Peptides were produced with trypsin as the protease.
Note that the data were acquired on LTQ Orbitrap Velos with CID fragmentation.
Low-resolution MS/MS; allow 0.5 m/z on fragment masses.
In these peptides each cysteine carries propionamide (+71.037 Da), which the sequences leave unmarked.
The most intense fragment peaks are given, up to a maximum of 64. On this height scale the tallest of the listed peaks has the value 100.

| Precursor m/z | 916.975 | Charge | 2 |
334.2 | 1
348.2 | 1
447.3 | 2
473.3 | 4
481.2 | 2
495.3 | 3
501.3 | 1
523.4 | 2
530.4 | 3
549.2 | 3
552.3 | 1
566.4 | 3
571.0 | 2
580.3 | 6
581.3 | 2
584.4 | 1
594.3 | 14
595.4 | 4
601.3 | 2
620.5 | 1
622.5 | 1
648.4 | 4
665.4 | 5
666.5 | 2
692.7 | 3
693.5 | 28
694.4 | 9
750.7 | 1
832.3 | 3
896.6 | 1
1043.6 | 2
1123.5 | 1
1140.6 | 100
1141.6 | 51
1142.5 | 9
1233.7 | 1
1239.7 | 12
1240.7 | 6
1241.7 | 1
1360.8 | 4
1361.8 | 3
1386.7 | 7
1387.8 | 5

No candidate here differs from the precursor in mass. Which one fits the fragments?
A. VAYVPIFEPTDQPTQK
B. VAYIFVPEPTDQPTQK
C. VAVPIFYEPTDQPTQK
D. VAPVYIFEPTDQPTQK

B. Matched b and y ions by option: 9 for A, 15 for B, 5 for C and 7 for D.

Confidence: 99%
Interpreted peaks: 1140.6 -> y10, 1141.6 -> y10 M+1, 693.5 -> b6, 594.3 -> b5, 1239.7 -> y11, 694.4 -> b6 M+1, 1386.7 -> y12, 1240.7 -> y11 M+1, 665.4 -> a6, 1387.8 -> y12 M+1, 1360.8 -> b12, 595.4 -> b5 M+1, 473.3 -> y4, 1361.8 -> b12 M+1, 566.4 -> a5, 601.3 -> y5, 1043.6 -> y9, 447.3 -> b4, 334.2 -> b3